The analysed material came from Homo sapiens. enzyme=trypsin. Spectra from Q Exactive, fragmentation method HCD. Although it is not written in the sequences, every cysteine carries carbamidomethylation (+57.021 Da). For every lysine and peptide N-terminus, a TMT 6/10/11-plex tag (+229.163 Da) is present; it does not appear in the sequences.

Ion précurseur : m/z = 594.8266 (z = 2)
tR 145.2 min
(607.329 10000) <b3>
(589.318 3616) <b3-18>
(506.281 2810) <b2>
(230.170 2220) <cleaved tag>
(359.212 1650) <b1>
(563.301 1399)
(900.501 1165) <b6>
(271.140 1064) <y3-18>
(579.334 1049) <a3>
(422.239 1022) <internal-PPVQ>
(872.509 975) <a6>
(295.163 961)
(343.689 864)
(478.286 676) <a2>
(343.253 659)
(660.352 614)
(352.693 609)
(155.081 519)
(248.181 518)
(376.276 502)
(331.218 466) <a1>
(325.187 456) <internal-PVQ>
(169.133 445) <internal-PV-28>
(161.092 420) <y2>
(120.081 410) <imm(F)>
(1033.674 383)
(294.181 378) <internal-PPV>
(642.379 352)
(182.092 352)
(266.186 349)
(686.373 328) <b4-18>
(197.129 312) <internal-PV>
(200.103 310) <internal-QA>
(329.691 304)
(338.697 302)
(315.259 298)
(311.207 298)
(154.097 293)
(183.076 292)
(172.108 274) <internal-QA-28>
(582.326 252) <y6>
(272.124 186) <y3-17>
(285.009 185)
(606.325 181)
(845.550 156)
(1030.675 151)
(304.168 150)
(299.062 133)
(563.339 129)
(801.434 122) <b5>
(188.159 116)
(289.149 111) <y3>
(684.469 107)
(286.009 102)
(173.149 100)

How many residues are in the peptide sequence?
Length: 9 residues.

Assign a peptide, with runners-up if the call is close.
EFTPPVQAA (almost certain, 99%)